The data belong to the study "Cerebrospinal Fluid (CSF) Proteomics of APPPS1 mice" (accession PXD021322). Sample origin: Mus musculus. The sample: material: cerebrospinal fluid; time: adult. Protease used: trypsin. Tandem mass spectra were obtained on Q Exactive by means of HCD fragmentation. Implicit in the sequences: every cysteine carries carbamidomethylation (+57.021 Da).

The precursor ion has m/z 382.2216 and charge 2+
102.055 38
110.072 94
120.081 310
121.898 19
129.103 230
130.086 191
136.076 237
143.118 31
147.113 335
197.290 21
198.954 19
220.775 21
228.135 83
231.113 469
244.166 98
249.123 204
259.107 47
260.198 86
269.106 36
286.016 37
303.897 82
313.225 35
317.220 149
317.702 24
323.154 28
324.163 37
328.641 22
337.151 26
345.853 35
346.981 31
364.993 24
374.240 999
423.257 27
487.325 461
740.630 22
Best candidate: EFLGGLK
Assignment confidence: secure
Formula: C36H58N8O10
Error: +1.4 ppm
Share of listed intensity explained: 71%
Bond coverage: 6 of 6
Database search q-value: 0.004
Species: Mus musculus
Fragment assignments:
- y1, 147.113
- y2, 260.198
- y3, 317.220
- y4, 374.240
- y5, 487.325
- y5^2, 244.166
- y6^2, 317.702
- y1-H2O, 129.103
- y1-NH3, 130.086
- b2-H2O, 259.107
- a1, 102.055
- a2, 249.123
- internal LGG, 228.135
- F immonium, 120.081